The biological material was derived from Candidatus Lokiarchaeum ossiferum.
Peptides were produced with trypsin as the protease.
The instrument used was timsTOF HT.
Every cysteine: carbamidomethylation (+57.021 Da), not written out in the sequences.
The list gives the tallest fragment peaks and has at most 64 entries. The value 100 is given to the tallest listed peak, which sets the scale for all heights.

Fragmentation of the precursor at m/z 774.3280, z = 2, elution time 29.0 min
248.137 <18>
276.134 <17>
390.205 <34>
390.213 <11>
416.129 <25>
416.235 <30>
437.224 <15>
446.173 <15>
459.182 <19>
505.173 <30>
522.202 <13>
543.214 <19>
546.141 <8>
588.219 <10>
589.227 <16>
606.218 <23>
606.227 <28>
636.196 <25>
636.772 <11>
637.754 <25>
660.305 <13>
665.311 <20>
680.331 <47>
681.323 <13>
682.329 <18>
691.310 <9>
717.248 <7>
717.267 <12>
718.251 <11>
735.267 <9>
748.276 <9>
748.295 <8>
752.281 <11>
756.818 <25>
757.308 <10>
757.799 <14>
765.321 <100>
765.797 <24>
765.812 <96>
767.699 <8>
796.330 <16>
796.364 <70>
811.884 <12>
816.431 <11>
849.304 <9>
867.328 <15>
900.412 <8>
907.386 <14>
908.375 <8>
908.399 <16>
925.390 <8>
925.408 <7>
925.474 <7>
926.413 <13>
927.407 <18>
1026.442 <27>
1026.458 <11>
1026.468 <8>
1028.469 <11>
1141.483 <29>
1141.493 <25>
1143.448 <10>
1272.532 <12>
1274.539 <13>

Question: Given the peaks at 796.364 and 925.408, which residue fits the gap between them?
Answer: Peak-to-peak difference 129.044; matches glutamate (E), residue mass 129.043.

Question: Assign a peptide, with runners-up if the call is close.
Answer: QFMDTEDQYQSR
Confidence in the match: almost certain, 99%

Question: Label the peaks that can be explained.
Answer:
| m/z | ion |
|---|---|
| 248.137 | a2 |
| 276.134 | b2 |
| 390.213 | y3 |
| 505.173 | b4-NH3 |
| 522.202 | b4 |
| 606.218 | b5-NH3 |
| 636.772 | y10^2 |
| 681.323 | y5 |
| 735.267 | b6-NH3 |
| 752.281 | b6 |
| 765.321 | precursor-H2O^2 |
| 765.812 | precursor-NH3^2 |
| 796.364 | y6 |
| 849.304 | b7-H2O |
| 867.328 | b7 |
| 907.386 | y7-H2O |
| 908.375 | y7-NH3 |
| 925.408 | y7 |
| 1026.442 | y8 |
| 1141.483 | y9 |
| 1272.532 | y10 |

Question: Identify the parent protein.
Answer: Chromosome partition protein Smc (NEF87_000731, A0ABY6HPH9), residues 173 to 184.

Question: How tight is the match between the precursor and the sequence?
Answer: The theoretical value, m/z 774.3252, yields a relative error of +3.6 ppm.

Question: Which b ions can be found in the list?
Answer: b2, b4, b6 and b7.

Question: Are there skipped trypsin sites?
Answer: Zero missed sites.